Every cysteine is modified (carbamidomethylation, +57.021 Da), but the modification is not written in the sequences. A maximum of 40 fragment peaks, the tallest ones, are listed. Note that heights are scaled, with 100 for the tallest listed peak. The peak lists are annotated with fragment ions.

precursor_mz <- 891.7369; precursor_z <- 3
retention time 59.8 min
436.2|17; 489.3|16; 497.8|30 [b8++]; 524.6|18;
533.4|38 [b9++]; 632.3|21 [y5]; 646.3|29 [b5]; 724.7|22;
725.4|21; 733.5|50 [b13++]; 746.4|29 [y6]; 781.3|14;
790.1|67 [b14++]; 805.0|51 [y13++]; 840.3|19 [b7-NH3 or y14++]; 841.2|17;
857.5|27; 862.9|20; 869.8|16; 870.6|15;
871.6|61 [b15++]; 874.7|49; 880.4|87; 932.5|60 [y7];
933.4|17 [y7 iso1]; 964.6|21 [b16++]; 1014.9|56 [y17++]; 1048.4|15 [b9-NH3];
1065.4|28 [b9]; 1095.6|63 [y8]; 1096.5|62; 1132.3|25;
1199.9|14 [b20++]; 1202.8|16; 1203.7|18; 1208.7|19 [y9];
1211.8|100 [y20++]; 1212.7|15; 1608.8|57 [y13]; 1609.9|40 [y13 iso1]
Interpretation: NHCAYPNHAPTSDIYWNNIETR
Chance of being right: 99%
Not ruled out: none close
PTMs: only the fixed ones
Formula: C116H165N35O37S
Theoretical neutral mass: 2672.1826 Da
Intensity explained: 65%
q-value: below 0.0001
Residues the ladder does not order: N1-H2, C3-Y5, P6-H8, P10-D13, N18-E20, T21-R22

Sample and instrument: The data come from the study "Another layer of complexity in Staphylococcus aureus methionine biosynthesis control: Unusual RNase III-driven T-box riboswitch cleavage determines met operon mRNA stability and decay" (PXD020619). The sample derives from Staphylococcus aureus subsp. aureus str. Newman. Experimental condition: strain: Newman; material: cells; medium: chemically defined medium without methionine; treatment: methionine addition after methionine deprivation; dose: 10 mM methionine; time: 60 min after methionine addition; method: Orbitrap Elite, label-free. The peptides come from proteins digested with trypsin. The data were collected using CID fragmentation. MS2 resolution: low (0.5 m/z tolerance).